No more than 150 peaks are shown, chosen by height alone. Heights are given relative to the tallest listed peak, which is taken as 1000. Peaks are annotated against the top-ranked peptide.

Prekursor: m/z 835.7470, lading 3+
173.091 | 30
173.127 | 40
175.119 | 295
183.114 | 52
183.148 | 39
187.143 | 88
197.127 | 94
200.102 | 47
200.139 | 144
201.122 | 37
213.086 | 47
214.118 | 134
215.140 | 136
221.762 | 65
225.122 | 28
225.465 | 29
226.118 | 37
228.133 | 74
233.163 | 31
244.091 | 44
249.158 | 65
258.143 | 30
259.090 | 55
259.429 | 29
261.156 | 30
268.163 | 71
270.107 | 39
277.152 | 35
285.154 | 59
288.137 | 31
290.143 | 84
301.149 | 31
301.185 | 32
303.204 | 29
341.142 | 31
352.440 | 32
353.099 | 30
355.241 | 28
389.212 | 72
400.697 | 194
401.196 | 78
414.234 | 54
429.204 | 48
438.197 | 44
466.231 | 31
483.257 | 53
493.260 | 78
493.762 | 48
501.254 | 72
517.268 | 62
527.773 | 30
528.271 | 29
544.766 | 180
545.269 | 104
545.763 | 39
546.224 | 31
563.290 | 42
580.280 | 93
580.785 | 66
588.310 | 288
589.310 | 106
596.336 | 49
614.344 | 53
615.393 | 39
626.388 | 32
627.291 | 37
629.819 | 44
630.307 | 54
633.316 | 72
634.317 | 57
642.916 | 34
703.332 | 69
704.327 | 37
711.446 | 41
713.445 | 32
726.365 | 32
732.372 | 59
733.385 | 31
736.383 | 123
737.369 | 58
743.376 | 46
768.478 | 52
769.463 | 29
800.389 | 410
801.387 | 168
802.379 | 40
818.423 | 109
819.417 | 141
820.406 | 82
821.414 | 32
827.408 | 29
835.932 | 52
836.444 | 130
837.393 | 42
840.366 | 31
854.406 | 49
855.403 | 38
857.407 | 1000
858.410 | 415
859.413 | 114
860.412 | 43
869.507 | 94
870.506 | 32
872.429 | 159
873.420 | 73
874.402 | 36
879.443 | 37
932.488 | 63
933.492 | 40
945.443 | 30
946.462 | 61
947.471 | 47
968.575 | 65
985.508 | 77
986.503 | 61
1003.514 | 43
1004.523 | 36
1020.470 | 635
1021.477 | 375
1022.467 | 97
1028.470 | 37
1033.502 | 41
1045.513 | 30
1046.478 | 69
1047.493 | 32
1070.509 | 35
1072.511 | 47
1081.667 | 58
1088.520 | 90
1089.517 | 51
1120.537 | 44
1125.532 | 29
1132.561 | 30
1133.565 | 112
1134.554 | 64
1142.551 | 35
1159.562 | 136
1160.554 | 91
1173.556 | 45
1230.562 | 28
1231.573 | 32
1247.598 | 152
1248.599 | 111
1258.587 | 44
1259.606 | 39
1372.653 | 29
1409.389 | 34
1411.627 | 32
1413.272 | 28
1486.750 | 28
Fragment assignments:
* 173.091 = int. TA
* 173.127 = int. SI-CO
* 175.119 = y1+
* 183.114 = int. SI-H2O
* 187.143 = a2+
* 197.127 = b2-H2O+
* 200.102 = int. AQ
* 200.139 = int. NL-CO
* 201.122 = int. SI
* 213.086 = int. PD
* 214.118 = int. VN
* 215.140 = b2+
* 228.133 = int. NL
* 249.158 = int. LY-CO
* 259.090 = int. EE
* 268.163 = b3-H2O+
* 270.107 = int. GPD
* 277.152 = int. LY
* 285.154 = int. AVN
* 288.137 = int. LCA
* 290.143 = y2+
* 301.149 = int. TAQ
* 341.142 = int. GPDA
* 389.212 = y3+
* 400.697 = y7++
* 401.196 = y7++ 13C
* 414.234 = b4+
* 429.204 = y8++
* 483.257 = b5-H2O+
* 517.268 = y4+
* 588.310 = y5+
* 589.310 = y5+ 13C
* 596.336 = b6-H2O+
* 614.344 = b6+
* 703.332 = y6+
* 726.365 = b7-NH3+
* 743.376 = b7+
* 800.389 = y7+
* 801.387 = y7+ 13C
* 840.366 = y8-NH3+
* 854.406 = b8-H2O+
* 855.403 = b8-H2O+ 13C
* 857.407 = y8+
* 858.410 = y8+ 13C
* 859.413 = y8+ 13C2
* 860.412 = y8+ 13C3
* 872.429 = b8+
* 873.420 = y16-NH3++
* 946.462 = y17++
* 985.508 = b9+
* 986.503 = b9+ 13C
* 1020.470 = y9+
* 1021.477 = y9+ 13C
* 1070.509 = b10-H2O+
* 1088.520 = b10+
* 1089.517 = b10+ 13C
* 1133.565 = y10+
* 1142.551 = b11-NH3+
* 1159.562 = b11+
* 1230.562 = y11-NH3+
* 1231.573 = y11-NH3+ 13C
* 1247.598 = y11+
* 1248.599 = y11+ 13C
* 1372.653 = b13+
Candidate sequences:
* ITAQSIEELCAVNLYGPDAQVDR (99%)
PTMs: none
Formula: C107H173N29O38S
Error: -1.0 ppm
Bonds covered: 19 of 22
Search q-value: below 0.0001
Source protein: DNA-dependent protein kinase catalytic subunit (PRKDC, P78527)
Organism: Homo sapiens
Looks chimeric with: RVVFLKQLASGLLLVTGPLVLNR [z=3] - b3+ 355.241, b5+ 615.393, y6+ 711.446, y10+ 1081.667

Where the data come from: The sample was taken from Homo sapiens. Sample conditions: strain: HEK293; material: cell lysate; extract: GFP-Trap affinity pull-down. Protein digestion was performed with trypsin. Fragmentation was carried out by HCD, with Q Exactive HF-X as the instrument.